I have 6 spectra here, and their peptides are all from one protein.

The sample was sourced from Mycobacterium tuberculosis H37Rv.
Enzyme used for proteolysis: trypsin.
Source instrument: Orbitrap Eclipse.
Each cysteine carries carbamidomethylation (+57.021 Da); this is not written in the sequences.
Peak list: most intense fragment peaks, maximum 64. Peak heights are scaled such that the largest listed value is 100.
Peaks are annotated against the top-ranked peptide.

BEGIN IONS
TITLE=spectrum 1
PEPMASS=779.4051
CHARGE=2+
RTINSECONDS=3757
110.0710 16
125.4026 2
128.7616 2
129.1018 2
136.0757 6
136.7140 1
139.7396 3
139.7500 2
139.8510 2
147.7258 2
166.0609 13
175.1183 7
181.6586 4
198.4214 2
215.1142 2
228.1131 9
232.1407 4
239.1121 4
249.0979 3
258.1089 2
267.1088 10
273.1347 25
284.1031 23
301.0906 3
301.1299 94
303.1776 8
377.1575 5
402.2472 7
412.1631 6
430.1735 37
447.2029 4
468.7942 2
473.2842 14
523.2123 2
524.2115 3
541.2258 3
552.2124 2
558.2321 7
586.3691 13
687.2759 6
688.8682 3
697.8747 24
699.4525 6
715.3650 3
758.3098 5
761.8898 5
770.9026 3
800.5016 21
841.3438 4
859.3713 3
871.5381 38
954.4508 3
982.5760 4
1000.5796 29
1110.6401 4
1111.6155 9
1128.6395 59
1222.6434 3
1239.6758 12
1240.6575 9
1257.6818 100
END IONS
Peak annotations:
y12 1257.68
b2 301.13
y11 1128.64
y9 871.54
b3 430.17
y10 1000.58
a2 273.13
y13++ 697.87
y8 800.50
imm H 110.07
y5 473.28
y6 586.37
y12-H2O 1239.68
internal-HE 267.11
y12-NH3 1240.66
y11-NH3 1111.62
y3 303.18
y4 402.25
b4 558.23
y1 175.12
b5 687.28
y7 699.45
b3-H2O 412.16
imm Y 136.08
b6 758.31
b7-H2O 841.34
internal-HE-CO 239.11
y10-H2O 982.58
y2 232.14
internal-HEQE 524.21
internal-HE-H2O 249.10
y13-H2O++ 688.87
internal-EQ 258.11
y2-NH3 215.11
First choice: YHEQEATIIAVAGR
Posterior probability: 0.99
Other candidates: none

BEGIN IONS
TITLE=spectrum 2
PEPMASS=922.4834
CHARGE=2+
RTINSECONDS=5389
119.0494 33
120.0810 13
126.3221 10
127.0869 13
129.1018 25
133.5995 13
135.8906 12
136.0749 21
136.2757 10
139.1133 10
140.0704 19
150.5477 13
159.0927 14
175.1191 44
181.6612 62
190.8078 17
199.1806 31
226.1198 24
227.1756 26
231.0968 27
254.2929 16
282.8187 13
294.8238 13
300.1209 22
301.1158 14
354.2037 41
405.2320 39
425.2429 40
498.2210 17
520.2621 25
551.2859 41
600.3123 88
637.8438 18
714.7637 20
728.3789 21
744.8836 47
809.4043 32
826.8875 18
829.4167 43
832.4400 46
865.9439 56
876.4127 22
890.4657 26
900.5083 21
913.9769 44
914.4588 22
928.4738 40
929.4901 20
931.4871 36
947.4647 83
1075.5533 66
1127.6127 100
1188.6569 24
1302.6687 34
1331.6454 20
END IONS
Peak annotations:
y8 947.46
y9 1075.55
y15++ 865.94
y13++ 744.88
y7 832.44
parent-NH3++ 913.98
y1 175.12
y3 405.23
y11 1302.67
y14++ 809.40
a2 199.18
b2 227.18
y4 520.26
y10 1188.66
internal-GEN 301.12
First choice: ILEGENLKDQALDMVR
Posterior probability: 0.99
Other candidates: none

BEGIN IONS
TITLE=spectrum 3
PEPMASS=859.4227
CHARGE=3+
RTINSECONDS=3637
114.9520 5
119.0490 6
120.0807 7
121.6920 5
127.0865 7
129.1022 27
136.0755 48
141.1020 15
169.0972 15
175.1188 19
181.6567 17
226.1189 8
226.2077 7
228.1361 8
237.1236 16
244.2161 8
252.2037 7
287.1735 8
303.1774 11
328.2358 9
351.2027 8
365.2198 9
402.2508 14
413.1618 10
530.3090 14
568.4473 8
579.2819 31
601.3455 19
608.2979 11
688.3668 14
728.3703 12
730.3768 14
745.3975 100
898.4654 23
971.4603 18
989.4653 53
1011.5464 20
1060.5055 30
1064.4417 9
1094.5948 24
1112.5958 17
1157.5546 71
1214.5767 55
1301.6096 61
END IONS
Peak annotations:
y7 745.40
y11 1157.55
y13 1301.61
y12 1214.58
y9 989.47
imm Y 136.08
y11++ 579.28
y10 1060.51
b12-H2O 1094.59
b10 898.47
b11 1011.55
y1 175.12
y5 601.35
y9-H2O 971.46
b12 1112.60
internal-PA-CO 141.10
internal-PA 169.10
y3 402.25
y4 530.31
b8 730.38
y6 688.37
y7-NH3 728.37
y2 303.18
internal-GPA 226.12
internal-QV 228.14
b3-H2O++ 120.08
First choice: AKGVASESPALTYSGPAEDGSAQVQR
Posterior probability: 0.99
Other candidates: none

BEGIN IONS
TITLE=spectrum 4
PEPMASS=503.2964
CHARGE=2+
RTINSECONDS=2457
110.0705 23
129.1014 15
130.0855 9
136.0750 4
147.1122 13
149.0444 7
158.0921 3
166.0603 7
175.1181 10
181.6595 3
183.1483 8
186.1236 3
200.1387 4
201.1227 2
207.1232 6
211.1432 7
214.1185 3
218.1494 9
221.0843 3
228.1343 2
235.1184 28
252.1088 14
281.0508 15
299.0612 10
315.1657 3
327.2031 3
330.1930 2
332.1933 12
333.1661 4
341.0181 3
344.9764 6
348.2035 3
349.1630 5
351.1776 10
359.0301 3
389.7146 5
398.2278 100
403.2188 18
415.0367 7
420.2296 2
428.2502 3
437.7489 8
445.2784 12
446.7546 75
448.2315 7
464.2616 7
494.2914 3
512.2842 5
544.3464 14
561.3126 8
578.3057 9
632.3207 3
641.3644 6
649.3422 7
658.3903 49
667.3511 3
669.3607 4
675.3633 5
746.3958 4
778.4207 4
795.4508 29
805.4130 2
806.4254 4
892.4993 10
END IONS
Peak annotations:
y7++ 398.23
y8++ 446.75
y6 658.39
y7 795.45
internal-PH 235.12
imm H 110.07
y1-H2O 129.10
y5 544.35
internal-HN 252.11
y1 147.11
y4 445.28
y3 332.19
internal-HNV 351.18
y8 892.50
y1-NH3 130.09
y2 218.15
a2 183.15
b5 561.31
internal-HNVL 464.26
internal-PHNV 448.23
b2 211.14
y6-NH3 641.36
internal-PH-CO 207.12
y7-NH3++ 389.71
internal-PHN 349.16
y7-NH3 778.42
y2-H2O 200.14
y3-NH3 315.17
b3 348.20
internal-NVL 327.20
internal-NV-CO 186.12
y4-NH3 428.25
internal-NV 214.12
parent-H2O++ 494.29
b3-H2O 330.19
y2-NH3 201.12
internal-LN 228.13
First choice: IPHNVLNAK
Posterior probability: 0.99
Other candidates: none

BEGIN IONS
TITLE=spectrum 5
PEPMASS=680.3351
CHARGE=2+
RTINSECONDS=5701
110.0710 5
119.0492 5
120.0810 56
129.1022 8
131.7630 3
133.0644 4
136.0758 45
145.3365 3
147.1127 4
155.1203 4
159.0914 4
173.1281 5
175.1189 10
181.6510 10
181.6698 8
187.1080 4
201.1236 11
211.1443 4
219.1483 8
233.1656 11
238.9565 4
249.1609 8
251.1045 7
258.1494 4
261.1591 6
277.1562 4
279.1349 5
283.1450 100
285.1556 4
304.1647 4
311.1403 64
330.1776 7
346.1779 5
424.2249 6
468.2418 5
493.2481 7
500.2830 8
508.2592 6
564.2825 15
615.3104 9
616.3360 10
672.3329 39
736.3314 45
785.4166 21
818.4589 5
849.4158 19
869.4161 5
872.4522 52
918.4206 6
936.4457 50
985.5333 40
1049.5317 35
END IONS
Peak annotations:
a2 283.15
b2 311.14
imm F 120.08
y8-CH4SO 872.45
y8 936.45
imm Y 136.08
y6 736.33
y9-CH4SO 985.53
y6-CH4SO 672.33
y9 1049.53
y7-CH4SO 785.42
y7 849.42
y4 564.28
internal-LS 201.12
y1 175.12
y5-CH4SO 615.31
y4-CH4SO 500.28
internal-YL-CO 249.16
b4-H2O 493.25
b3 424.22
internal-LS-CO 173.13
internal-YL 277.16
First choice: FYLSLGDELM(+15.99)R
Posterior probability: 0.99
Other candidates: none

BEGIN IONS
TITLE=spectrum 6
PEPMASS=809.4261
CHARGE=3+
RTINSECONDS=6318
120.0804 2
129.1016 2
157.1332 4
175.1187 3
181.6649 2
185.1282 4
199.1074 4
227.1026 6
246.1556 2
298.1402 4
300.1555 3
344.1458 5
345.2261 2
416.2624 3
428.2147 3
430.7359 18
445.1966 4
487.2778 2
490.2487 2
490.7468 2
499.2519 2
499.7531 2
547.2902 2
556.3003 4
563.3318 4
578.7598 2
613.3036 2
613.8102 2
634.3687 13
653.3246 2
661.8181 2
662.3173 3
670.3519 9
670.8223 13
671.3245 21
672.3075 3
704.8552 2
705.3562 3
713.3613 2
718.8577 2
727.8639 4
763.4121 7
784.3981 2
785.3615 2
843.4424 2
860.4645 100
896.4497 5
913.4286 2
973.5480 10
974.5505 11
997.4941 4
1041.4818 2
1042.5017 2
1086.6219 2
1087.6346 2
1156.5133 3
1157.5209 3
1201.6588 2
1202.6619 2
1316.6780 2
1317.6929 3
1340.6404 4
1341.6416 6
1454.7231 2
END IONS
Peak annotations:
y8 860.46
b12++ isotope 671.32
y8++ 430.74
b12++ 670.82
y6 634.37
y9 isotope 974.55
y9 973.55
b6 670.35
y7 763.41
internal-PE 227.10
b12 isotope 1341.64
internal-LDD 344.15
b8 896.45
y5 563.33
internal-TLDD 445.20
a2 157.13
b12 1340.64
internal-PEA 298.14
b2 185.13
b9 997.49
internal-PE-CO 199.11
y4 416.26
y12 isotope 1317.69
y1 175.12
b4 428.21
b3 300.16
b11++ isotope 613.81
b13-NH3++ 718.86
y11 isotope 1202.66
b9++ isotope 499.75
b9++ 499.25
y12 1316.68
b6-NH3 653.32
y8-NH3 843.44
y2 246.16
y11 1201.66
b11++ 613.30
y3 345.23
b9-H2O++ 490.25
y9++ 487.28
imm F 120.08
b12-H2O++ 661.82
y10 1086.62
First choice: LADQKNPETLDDLLPEAFAVAR
Posterior probability: 0.99
Other candidates: none

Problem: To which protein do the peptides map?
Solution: Protein translocase subunit SecA 1 (secA1, P9WGP5).

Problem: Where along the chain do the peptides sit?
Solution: LADQKNPETLDDLLPEAFAVAR (50-71), IPHNVLNAK (455-463), YHEQEATIIAVAGR (464-477), FYLSLGDELMR (582-592), ILEGENLKDQALDMVR (662-677), AKGVASESPALTYSGPAEDGSAQVQR (883-908).

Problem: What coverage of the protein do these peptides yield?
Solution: Coverage by residue: 98 of 949 (10%).